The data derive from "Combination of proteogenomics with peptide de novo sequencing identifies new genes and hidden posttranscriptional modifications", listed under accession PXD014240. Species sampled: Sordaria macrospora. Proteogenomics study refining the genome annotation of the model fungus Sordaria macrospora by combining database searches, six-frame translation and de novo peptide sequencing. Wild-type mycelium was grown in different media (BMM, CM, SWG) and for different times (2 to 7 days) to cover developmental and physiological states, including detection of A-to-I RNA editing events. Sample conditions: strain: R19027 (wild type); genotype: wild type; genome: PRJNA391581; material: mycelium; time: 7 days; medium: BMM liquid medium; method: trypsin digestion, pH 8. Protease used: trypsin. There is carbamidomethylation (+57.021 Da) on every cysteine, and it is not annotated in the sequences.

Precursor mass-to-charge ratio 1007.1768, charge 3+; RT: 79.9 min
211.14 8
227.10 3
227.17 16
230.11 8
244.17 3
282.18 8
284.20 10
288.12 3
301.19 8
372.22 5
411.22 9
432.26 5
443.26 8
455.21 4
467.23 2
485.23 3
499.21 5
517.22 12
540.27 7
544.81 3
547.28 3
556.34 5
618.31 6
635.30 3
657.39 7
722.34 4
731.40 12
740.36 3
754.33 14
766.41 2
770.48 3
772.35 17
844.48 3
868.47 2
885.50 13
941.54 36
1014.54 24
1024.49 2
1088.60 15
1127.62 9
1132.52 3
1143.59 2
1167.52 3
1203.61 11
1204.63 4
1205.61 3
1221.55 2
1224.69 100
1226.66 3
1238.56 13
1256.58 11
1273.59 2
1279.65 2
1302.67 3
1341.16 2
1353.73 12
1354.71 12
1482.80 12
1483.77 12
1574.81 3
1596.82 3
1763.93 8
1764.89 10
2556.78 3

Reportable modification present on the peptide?
No.

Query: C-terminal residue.
It is lysine (K).

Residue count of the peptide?
31 residues long.

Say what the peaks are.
[(244.17, "y2 +PK"), (301.19, "y3 +G"), (372.22, "y4 +A"), (443.26, "y5 +A"), (556.34, "y6 +L"), (657.39, "y7 +T"), (770.48, "y8 +L"), (885.50, "y9 +D"), (1014.54, "y10 +E"), (1127.62, "y11 +I"), (1224.69, "y12 +P"), (1353.73, "y13 +E"), (1482.80, "y14 +E"), (1763.93, "y17 +PAI"), (1203.61, "y25 2+"), (230.11, "b2 +TQ"), (517.22, "b5 +TGE"), (772.35, "b8 +PSA"), (1256.58, "b14"), (868.47, "y9-NH3"), (499.21, "b5-H2O"), (754.33, "b8-H2O"), (1167.52, "b13-H2O"), (1238.56, "b14-H2O"), (227.10, "int EP"), (282.18, "int PAI"), (288.12, "int TGE"), (411.22, "int PAIE"), (455.21, "int PIED"), (485.23, "int PATGSA"), (540.27, "int PAIEE")]

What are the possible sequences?
1. TQTGEPSAPATGSAPAIEEPIEDLTLAAGPK	99%

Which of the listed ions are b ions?
b2, b5, b8 and b14.

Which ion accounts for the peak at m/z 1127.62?
m/z 1127.62 = y11; the last 11 residues (IEDLTLAAGPK), charge 1+.

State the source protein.
TUG ubiquitin-like domain-containing protein (SMACR_04581, A0A8S9A758), residues 205 to 235.

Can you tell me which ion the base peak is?
At m/z 1224.69 the ion is y12, which denotes the last 12 residues (PIEDLTLAAGPK), charge 1+.